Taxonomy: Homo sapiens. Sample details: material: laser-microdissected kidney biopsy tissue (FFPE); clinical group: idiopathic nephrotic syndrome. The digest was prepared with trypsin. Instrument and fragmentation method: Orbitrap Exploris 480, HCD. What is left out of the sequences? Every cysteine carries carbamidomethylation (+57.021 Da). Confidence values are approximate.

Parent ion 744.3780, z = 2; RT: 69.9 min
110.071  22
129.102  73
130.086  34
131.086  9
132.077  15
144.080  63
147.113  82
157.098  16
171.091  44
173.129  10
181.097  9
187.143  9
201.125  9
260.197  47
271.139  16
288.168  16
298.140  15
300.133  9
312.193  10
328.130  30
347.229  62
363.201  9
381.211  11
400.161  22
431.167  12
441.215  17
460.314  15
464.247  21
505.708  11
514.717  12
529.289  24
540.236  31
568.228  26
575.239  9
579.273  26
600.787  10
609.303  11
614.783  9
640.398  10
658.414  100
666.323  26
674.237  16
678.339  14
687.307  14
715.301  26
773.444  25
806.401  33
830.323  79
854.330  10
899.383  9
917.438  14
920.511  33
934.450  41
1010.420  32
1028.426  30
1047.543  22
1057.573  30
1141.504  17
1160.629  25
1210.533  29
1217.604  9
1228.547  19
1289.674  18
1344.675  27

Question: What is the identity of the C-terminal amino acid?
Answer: Lysine, symbol K.

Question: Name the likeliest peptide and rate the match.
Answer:
1. GVNCHFDPTISLK (prob. 0.90)

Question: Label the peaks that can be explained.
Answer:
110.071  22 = immonium H
129.102  73 = a2
130.086  34 = y1-NH3
131.086  9 = n/a
132.077  15 = n/a
144.080  63 = n/a
147.113  82 = y1
157.098  16 = b2
171.091  44 = n/a
173.129  10 = int IS-CO
181.097  9 = n/a
187.143  9 = n/a
201.125  9 = int IS
260.197  47 = y2
271.139  16 = b3
288.168  16 = n/a
298.140  15 = n/a
300.133  9 = n/a
312.193  10 = int PTI
328.130  30 = n/a
347.229  62 = y3
363.201  9 = n/a
381.211  11 = n/a
400.161  22 = int HFD
431.167  12 = b4
441.215  17 = n/a
460.314  15 = y4
464.247  21 = n/a
505.708  11 = b9-H2O²⁺
514.717  12 = b9²⁺
529.289  24 = y9²⁺
540.236  31 = a5
568.228  26 = b5
575.239  9 = n/a
579.273  26 = n/a
600.787  10 = y10-NH3²⁺
609.303  11 = y10²⁺
614.783  9 = b11²⁺
640.398  10 = y6-H2O
658.414  100 = y6
666.323  26 = y11²⁺
674.237  16 = n/a
678.339  14 = n/a
687.307  14 = a6
715.301  26 = b6
773.444  25 = y7
806.401  33 = n/a
830.323  79 = b7
854.330  10 = n/a
899.383  9 = n/a
917.438  14 = n/a
920.511  33 = y8
934.450  41 = n/a
1010.420  32 = b9-H2O
1028.426  30 = b9
1047.543  22 = n/a
1057.573  30 = y9
1141.504  17 = b10
1160.629  25 = n/a
1210.533  29 = b11-H2O
1217.604  9 = y10
1228.547  19 = b11
1289.674  18 = n/a
1344.675  27 = n/a

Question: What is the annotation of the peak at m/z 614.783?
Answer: The m/z 614.783 peak is b11²⁺, meaning the first 11 residues (GVNCHFDPTIS), charge 2+.